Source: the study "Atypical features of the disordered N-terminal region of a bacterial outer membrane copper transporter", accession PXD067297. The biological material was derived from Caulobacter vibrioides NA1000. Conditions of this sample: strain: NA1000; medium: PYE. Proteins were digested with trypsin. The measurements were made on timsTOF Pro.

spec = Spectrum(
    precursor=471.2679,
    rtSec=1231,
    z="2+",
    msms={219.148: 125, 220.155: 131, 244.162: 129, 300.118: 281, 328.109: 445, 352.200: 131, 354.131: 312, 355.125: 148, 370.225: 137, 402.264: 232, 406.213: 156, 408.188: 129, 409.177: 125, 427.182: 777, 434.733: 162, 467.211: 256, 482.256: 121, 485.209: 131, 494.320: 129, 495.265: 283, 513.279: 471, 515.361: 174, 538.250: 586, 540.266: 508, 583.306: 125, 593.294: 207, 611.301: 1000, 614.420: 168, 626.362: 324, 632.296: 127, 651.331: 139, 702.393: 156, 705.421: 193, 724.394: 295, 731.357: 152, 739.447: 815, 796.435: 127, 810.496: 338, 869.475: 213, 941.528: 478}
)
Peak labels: y7²⁺ (370.23), y5-H2O (495.27), y5 (513.28), y6 (626.36), b7 (724.39), y7 (739.45), y8 (810.50), precursor (941.53)
Suggested sequence: MALLGTHAK - 99%
Mods: none | Error: +5.1 ppm | Share of listed intensity explained: 29% | Bond coverage: 5 of 8 | Species: Caulobacter vibrioides | Neutral mass: 940.521 Da | Order not shown by the fragments: G5-H7, A8-K9